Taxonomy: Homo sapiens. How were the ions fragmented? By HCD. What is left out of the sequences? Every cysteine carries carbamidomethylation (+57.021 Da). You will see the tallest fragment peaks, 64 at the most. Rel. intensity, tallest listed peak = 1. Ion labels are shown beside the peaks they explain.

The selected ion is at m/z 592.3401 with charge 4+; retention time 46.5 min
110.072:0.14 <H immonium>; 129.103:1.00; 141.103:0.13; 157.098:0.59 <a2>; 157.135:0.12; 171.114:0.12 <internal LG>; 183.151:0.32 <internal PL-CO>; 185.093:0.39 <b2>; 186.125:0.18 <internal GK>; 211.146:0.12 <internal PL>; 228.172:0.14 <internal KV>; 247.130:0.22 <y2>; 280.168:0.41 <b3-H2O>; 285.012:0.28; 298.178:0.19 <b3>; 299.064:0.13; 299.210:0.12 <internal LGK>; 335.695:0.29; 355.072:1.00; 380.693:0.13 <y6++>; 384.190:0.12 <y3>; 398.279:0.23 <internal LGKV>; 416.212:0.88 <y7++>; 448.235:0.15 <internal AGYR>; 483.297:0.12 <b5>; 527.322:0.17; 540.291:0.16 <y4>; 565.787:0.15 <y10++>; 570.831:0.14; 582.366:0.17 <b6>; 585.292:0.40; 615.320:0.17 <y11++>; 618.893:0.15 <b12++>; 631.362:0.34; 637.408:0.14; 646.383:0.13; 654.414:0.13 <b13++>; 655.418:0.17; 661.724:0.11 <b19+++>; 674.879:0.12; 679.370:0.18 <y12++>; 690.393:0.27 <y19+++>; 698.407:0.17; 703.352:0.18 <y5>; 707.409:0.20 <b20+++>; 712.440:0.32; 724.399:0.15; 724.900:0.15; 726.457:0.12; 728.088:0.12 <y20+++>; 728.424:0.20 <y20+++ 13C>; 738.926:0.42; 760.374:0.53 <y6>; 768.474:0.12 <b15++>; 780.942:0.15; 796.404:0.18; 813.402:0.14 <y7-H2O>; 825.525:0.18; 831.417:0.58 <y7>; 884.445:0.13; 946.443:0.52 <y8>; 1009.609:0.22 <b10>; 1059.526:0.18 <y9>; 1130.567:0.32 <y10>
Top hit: SPLGKVKEAVKVAIDAGYRHID (confidence 0.99)
Matched intensity: 59% | Bond coverage: 15 of 21 | Source protein: Aldo-keto reductase family 1 member B10 (AKR1B10, O60218) | Protein's organism: Homo sapiens | Measured neutral mass: 2365.331 Da